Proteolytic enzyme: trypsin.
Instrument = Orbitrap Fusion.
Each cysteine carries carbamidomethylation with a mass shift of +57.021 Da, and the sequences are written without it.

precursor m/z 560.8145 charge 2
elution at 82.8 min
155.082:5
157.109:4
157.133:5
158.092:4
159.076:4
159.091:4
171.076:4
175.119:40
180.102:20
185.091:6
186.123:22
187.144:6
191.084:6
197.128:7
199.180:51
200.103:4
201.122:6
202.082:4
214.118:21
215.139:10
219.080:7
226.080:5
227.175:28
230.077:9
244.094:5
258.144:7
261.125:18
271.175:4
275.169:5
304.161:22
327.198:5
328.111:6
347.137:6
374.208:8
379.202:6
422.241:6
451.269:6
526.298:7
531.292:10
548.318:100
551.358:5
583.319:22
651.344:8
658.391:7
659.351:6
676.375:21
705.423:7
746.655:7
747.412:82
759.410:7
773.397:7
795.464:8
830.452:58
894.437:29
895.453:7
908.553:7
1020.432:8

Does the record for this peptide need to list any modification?
Yes, it has oxidation on M3.

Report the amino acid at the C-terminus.
Arginine, i.e. R.

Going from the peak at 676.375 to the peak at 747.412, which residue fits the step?
The step is 71.037; alanine (A) has residue mass 71.037 and matches it.

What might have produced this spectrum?
LLM[+15.9949]AQPYIR (99%)

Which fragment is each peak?
175.119,y1
451.269,y3
548.318,y4
676.375,y5
747.412,y6
227.175,b2
374.208,b3
157.109,y1-H2O
158.092,y1-NH3
271.175,y2-NH3
531.292,y4-NH3
659.351,y5-NH3
830.452,y7-CH4SO
199.180,a2
191.084,internal-M[+15.9949]A-CO
200.103,internal-AQ
219.080,internal-M[+15.9949]A
261.125,internal-LM[+15.9949]
347.137,internal-M[+15.9949]AQ